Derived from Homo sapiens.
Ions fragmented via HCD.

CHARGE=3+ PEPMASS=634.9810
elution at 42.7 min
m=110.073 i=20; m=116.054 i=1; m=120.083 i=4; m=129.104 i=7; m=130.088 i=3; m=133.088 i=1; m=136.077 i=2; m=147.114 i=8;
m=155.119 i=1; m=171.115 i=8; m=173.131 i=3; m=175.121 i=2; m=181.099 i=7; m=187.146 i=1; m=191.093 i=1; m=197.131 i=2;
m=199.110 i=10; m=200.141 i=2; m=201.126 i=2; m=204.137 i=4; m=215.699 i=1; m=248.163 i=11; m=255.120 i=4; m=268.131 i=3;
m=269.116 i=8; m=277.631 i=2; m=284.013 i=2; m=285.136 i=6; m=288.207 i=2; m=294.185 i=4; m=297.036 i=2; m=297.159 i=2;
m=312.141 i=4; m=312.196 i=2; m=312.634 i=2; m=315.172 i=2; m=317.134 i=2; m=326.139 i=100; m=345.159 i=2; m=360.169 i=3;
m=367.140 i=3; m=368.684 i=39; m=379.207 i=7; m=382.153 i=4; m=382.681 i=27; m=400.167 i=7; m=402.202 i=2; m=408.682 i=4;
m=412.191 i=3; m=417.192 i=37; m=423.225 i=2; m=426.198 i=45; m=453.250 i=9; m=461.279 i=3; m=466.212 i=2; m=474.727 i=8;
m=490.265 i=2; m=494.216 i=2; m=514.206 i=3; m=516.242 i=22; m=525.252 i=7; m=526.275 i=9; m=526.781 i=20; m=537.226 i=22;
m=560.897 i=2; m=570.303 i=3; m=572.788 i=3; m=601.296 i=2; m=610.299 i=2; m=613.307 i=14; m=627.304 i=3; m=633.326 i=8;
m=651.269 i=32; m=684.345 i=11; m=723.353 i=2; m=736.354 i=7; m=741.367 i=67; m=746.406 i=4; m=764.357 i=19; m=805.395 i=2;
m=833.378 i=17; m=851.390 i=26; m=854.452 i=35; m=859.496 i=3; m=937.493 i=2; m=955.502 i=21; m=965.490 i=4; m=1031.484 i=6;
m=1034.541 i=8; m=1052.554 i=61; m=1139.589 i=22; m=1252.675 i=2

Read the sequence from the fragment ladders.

Precursor: m/z 634.9810; charge: 3+; neutral mass: 1901.921 Da.

Series: y; read from: C-terminus; start: water plus a proton (19.018):
y1 147.114: +128.096 = K
y2 248.163: +101.049 = T
y3 379.207: +131.044 = M
y4 526.275: +147.068 = F
y5 613.307: +87.032 = S
y6 684.345: +71.038 = A
y7 741.367: +57.022 = G
y8 854.452: +113.085 = L/I
y9 955.502: +101.050 = T
y10 1052.554: +97.052 = P
y11 1139.589: +87.035 = S
y12 1252.675: +113.086 = L/I
MH+ minus the last y ion: 650.25 = residues not identified by this step

The b ions, taken from the N-terminus, build up from a proton (1.007):
b2 285.136: +284.129 = a mass that would fit F + H
b3 400.167: +115.031 = D
b4 537.226: +137.059 = H
b5 651.269: +114.043 = N
b6 764.357: +113.088 = L/I
b7 851.390: +87.033 = S

That gives [284.129 Da]DHNLSPTLGASFMTK; these steps do not settle the rest. Read L as L or I.

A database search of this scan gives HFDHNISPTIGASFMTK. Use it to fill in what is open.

284.129: HF, 284.127 by calculation
Peptide mass: 1901.909 Da (calculated).

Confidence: 99%
Fragment matches:
110.073 → immonium H
120.083 → immonium F
129.104 → y1-H2O
130.088 → y1-NH3
147.114 → y1
171.115 → internal-IG
173.131 → internal-IS-CO
181.099 → y3-H2O++
199.110 → internal-PT
201.126 → internal-IS
248.163 → y2
269.116 → b4++
285.136 → b2
294.185 → internal-PTI-H2O
297.159 → internal-NIS-H2O
312.196 → internal-PTI
315.172 → internal-NIS
317.134 → b5-H2O++
326.139 → b5++
367.140 → internal-DHN
379.207 → y3
382.153 → b3-H2O
382.681 → b6++
400.167 → b3
417.192 → b7-H2O++
426.198 → b7++
466.212 → b8-NH3++
474.727 → b8++
514.206 → internal-FDHN
516.242 → b9-H2O++
525.252 → b9++
526.275 → y4
526.781 → y10++
537.226 → b4
570.303 → y11++
572.788 → b10-H2O++
601.296 → b11-H2O++
610.299 → b11++
613.307 → y5
651.269 → b5
684.345 → y6
723.353 → y7-H2O
741.367 → y7
764.357 → b6
833.378 → b7-H2O
851.390 → b7
854.452 → y8
937.493 → y9-H2O
955.502 → y9
1031.484 → b9-H2O
1034.541 → y10-H2O
1052.554 → y10
1139.589 → y11
1252.675 → y12